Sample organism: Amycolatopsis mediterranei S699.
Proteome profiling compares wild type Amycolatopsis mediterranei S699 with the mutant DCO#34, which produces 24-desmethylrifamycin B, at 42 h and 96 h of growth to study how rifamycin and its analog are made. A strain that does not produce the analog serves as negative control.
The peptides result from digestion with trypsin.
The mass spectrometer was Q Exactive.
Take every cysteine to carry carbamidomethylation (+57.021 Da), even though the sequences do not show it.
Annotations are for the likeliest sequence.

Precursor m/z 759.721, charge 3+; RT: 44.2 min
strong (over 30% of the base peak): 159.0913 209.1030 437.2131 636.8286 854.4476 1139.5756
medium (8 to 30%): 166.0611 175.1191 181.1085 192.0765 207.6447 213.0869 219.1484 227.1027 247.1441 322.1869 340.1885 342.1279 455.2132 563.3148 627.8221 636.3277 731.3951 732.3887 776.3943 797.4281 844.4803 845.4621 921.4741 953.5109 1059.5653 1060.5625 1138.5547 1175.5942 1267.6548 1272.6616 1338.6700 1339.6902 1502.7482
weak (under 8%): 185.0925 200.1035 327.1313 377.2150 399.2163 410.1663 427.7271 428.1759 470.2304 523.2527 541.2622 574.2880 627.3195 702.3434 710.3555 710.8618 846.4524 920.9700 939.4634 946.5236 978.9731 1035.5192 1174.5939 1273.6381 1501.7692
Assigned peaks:
209.10 → b2
854.45 → y8
159.09 → immonium W
437.21 → b4
953.51 → y9
322.19 → b3
797.43 → y7
776.39 → b7
227.10 → PE internal
213.09 → DP internal
181.11 → a2
1138.55 → b10
342.13 → DPE internal
175.12 → y1
340.19 → PEL internal
455.21 → IDPE internal
563.31 → y5
1267.65 → y11
920.97 → y16++
939.46 → b8
1501.77 → y13
427.73 → y8++
470.23 → b8++
200.10 → AQ internal
185.09 → DP-CO internal
399.22 → y7++
377.22 → y3
574.29 → PELYA internal
702.34 → PELYAQ internal
Rank 1: AHIDPELYAQWVGPHSVTTR
Confidence: high
Also possible: none in contention
Elemental formula: C103H153N29O30
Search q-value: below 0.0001
Protein's organism: Amycolatopsis mediterranei
Measured neutral mass: 2276.141 Da
Stretches of unproven order: A1-H2, P5-L7, P14-H15, S16-V17
Further peaks fit a co-eluting peptide: VFPDGGTIGADELVK (2+, m/z 759.39): b2 247.14, y7 731.40, y8 844.48, y11 1059.57, y12 1174.59